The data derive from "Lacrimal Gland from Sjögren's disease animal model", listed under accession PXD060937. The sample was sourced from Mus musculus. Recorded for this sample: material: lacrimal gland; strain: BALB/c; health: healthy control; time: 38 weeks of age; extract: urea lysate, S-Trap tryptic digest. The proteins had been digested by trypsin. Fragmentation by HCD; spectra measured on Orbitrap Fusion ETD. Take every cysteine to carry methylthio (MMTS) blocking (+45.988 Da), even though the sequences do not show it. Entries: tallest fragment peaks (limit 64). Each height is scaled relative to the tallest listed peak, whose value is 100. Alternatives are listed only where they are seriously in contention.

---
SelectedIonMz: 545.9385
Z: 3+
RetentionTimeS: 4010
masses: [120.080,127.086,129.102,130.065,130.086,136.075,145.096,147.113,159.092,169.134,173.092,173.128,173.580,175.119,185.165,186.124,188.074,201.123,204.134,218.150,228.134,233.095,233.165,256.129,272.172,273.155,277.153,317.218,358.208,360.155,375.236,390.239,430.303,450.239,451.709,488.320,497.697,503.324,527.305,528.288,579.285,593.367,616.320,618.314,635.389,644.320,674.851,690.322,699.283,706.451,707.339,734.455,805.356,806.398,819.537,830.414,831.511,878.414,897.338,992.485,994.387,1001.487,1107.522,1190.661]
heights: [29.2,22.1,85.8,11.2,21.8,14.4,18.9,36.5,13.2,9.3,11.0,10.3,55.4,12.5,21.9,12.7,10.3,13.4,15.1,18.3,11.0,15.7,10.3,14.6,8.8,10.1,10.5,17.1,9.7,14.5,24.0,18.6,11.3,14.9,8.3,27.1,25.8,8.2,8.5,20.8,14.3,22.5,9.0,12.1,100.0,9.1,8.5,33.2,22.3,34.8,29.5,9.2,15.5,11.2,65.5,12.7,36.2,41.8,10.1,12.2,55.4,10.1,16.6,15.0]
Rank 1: ATDLKDWVQETMAK
Est. probability: 99%
Also possible: none
Modified residues: none; Elemental formula: C71H114N18O24S; Calculated monoisotopic mass: 1634.7974 Da; Matched intensity: 29%; Protein match: Haptoglobin (Hp, Q61646); Precursor neutral mass: 1634.794 Da
Annotation: y1-H2O at 129.102; y1 at 147.113; y6-NH3 at 690.322; y6 at 707.339; y1-NH3 at 130.086; a2 at 145.096; y2 at 218.150; y9 at 1107.522; y4 at 450.239; y5 at 579.285; y2-NH3 at 201.123; W immonium at 159.092; b7 at 830.414; y8 at 992.485; y10++ at 618.314; y7 at 806.398; b2 at 173.092; b6 at 644.320; y11++ at 674.851
Likely interfering peptide: MEGKPFDPVFILSR (3+, m/z 545.96): y1 at 175.119; y3 at 375.236; y4 at 488.320; y5 at 635.389; y6 at 734.455; b7 at 805.356; y7 at 831.511; y10 at 1190.661